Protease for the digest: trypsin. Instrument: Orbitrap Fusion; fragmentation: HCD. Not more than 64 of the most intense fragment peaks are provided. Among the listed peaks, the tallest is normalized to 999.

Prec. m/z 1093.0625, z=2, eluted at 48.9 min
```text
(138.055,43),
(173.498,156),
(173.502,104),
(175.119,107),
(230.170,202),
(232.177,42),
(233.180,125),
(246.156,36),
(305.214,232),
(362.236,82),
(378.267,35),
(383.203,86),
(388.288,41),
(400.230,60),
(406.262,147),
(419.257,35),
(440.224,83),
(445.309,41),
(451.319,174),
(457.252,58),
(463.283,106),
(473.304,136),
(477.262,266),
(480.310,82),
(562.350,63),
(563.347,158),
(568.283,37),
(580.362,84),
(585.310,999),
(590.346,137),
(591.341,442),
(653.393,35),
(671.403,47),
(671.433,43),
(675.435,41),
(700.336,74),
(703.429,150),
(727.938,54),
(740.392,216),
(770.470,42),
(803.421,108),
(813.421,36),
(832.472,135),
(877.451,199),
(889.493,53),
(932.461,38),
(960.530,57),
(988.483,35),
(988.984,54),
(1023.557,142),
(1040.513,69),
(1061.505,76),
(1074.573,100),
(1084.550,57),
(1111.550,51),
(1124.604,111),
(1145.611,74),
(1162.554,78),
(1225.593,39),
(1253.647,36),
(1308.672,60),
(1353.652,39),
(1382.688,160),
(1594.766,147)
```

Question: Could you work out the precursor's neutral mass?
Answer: That works out to 2184.110 Da: (m/z − 1.00728) × 2.

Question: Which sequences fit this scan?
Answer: (tmtpro)-GDLLEGANAYHC(cam)EK(tmtpro)
ID confidence: 0.99

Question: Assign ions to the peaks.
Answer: 305.21 -> tag ion | 362.24 -> b1 | 451.32 -> y1 | 477.26 -> b2 | 562.35 -> a3 | 580.36 -> y2 | 590.35 -> b3 | 675.44 -> a4 | 703.43 -> b4 | 740.39 -> y3 | 832.47 -> b5 | 877.45 -> y4 | 889.49 -> b6 | 960.53 -> b7 | 1040.51 -> y5 | 1074.57 -> b8 | 1084.55 -> parent-NH3++ | 1111.55 -> y6 | 1145.61 -> b9 | 1225.59 -> y7 | 1308.67 -> b10 | 1353.65 -> y9

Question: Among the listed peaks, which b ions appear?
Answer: b1, b2, b3, b4, b5, b6, b7, b8, b9 and b10.

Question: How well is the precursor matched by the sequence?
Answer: Calculation gives m/z 1093.0638, hence an error of -1.2 ppm.

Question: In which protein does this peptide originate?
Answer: ubiquitinyl hydrolase 1 (Usp9x, A0A0G2K2C7), residues 1765 to 1778 (other genes whose proteins hold it: 1).

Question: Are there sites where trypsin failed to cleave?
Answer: None were missed.